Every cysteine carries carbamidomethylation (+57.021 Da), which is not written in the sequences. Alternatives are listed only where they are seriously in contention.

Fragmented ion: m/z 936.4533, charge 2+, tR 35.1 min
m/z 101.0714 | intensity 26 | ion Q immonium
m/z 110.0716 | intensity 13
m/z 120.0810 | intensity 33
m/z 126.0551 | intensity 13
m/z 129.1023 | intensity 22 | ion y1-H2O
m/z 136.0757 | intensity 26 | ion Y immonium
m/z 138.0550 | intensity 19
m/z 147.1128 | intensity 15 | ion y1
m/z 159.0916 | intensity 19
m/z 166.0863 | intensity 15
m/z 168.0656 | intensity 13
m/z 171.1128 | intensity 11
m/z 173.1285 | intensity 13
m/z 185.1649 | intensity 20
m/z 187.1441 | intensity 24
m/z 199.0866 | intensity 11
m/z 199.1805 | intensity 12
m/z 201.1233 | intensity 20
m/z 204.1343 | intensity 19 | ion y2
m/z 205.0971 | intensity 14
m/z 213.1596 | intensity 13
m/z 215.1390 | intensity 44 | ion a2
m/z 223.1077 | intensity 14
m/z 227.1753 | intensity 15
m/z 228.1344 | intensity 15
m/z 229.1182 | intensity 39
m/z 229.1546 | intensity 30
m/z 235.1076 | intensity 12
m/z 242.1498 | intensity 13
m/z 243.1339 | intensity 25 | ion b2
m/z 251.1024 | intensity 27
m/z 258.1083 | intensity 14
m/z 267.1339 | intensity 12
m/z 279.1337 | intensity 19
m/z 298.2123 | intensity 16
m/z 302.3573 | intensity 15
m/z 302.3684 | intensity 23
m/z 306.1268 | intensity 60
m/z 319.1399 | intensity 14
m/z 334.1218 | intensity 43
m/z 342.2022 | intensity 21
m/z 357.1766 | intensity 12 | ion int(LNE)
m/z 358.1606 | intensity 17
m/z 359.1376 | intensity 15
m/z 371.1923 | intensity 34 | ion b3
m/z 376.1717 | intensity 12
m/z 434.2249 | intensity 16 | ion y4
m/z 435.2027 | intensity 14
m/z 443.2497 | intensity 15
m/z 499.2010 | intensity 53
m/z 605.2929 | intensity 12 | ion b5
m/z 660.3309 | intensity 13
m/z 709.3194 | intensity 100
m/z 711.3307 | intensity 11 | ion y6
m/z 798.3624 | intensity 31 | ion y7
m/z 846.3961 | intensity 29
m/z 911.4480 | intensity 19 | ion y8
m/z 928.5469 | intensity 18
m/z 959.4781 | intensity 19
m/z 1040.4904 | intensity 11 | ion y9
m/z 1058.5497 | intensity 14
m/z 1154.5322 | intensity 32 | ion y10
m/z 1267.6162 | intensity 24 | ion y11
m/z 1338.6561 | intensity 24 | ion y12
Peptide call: IEQYALNELSNYTEGK 0.99
PTMs: none; Chemical formula: C82H126N20O30; Matched intensity: 29%; Protein: Flagella basal body P-ring formation protein FlgA (flgA, A0A131L5M0); Organism: Legionella pneumophila; Precursor neutral mass: 1870.892 Da; Stretches of unproven order: I1-E2, N11-Y12, T13-E14

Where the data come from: This one is from Legionella pneumophila. Enzyme used for proteolysis: trypsin. Recorded with HCD fragmentation (instrument: Q Exactive).